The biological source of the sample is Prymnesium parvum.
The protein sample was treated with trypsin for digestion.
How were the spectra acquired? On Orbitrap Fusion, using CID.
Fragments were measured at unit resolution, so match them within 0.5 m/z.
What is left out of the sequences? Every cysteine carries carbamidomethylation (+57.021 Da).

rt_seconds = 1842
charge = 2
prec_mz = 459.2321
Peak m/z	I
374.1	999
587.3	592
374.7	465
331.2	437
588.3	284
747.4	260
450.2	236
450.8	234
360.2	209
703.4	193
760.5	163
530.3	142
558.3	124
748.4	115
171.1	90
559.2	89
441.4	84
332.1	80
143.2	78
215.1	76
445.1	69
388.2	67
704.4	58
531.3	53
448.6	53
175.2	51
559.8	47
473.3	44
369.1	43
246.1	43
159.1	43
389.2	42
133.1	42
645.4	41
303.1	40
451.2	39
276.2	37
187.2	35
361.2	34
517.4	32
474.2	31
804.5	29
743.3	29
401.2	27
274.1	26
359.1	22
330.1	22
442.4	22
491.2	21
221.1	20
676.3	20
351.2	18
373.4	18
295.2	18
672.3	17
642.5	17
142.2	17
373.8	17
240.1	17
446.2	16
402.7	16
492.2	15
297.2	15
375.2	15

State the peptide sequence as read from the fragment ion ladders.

Precursor record: m/z 459.2321 | charge 2+ | neutral mass 916.450 Da.

Series: y; read from: C-terminus; start: water plus a proton (19.018):
y1 175.2: +156.2 = R
y2 246.1: +70.9 = A
y3 360.2: +114.1 = N
y4 473.3: +113.1 = L/I
y5 530.3: +57.0 = G
y6 587.3: +57.0 = G
y7 747.4: +160.1 = C(+57.02)
The last y ion falls 170.1 short of MH+, which corresponds to a gap that may be A + V, or G + L/I (this step gives no order)

b-ion series, N-terminus onward, starting at 1.007 (a proton):
b2 171.1: +170.1 = a gap that may be A + V, or G + L/I (this step gives no order)
b3 331.2: +160.1 = C(+57.02)
b4 388.2: +57.0 = G
b5 445.1: +56.9 = G
b6 558.3: +113.2 = L/I
b7 672.3: +114.0 = N
b8 743.3: +71.0 = A
MH+ less water exceeds the last b ion by 156.1, corresponding to R

Partial sequence: <gap 170.1>CGGLNAR. Each L may be isoleucine.

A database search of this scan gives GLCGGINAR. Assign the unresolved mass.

GL weighs 170.106, for the gap of 170.1.
The whole peptide comes to 916.455 Da, against 916.450 measured.

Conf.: near certain
Fragment assignments:
y1	175.2
y2	246.1
y3	360.2
y4	473.3
y5	530.3
y6	587.3
y7	747.4
y7++	374.1
b2	171.1
b3	331.2
b4	388.2
b5	445.1
b6	558.3
b7	672.3
b8	743.3
a2	143.2
a3	303.1
p-H2O++	450.2
y3 iso1	361.2
b5 iso1	446.2
y5 iso1	531.3
y6 iso1	588.3
y7 iso1	748.4